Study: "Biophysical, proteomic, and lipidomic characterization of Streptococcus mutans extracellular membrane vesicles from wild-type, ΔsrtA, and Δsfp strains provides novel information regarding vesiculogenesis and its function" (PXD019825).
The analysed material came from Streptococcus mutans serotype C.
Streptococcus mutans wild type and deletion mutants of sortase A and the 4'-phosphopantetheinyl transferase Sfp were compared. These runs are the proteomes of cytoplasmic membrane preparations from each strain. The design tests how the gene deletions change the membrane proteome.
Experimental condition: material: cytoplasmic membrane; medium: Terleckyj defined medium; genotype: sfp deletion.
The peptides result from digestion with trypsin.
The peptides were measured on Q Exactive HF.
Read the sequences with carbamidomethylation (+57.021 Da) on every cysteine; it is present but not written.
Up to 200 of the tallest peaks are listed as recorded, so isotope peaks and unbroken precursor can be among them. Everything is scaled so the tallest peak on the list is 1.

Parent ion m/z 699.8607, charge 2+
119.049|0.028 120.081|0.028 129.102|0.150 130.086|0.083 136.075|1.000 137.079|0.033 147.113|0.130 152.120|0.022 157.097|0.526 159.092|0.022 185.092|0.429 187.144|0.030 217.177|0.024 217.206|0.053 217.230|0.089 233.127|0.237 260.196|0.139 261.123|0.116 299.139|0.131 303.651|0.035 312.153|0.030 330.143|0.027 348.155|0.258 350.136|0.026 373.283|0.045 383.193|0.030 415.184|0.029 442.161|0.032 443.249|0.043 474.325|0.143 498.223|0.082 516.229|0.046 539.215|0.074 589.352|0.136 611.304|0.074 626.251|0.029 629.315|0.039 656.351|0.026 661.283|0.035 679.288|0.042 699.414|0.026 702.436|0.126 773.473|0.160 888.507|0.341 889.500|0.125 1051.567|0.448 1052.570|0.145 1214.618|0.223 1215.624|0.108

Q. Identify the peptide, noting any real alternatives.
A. SPYYDAIDTLLK [99%]

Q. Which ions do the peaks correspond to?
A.
y1 147.113
y2 260.196
y3 373.283
y4 474.325
y5 589.352
y6 702.436
y7 773.473
y8 888.507
y9 1051.567
y10 1214.618
y11^2+ 656.351
b2 185.092
b3 348.155
b5 626.251
y1-18 129.102
y1-17 130.086
b3-18 330.143
a2 157.097
internal PY-28 233.127
internal PY 261.123
internal YDA 350.136
internal DAID 415.184
internal YYD 442.161
internal IDTL 443.249
internal PYYD 539.215
Imm-Y 136.075
Imm-Y iso1 137.079
y9 iso1 1052.570
y10 iso1 1215.624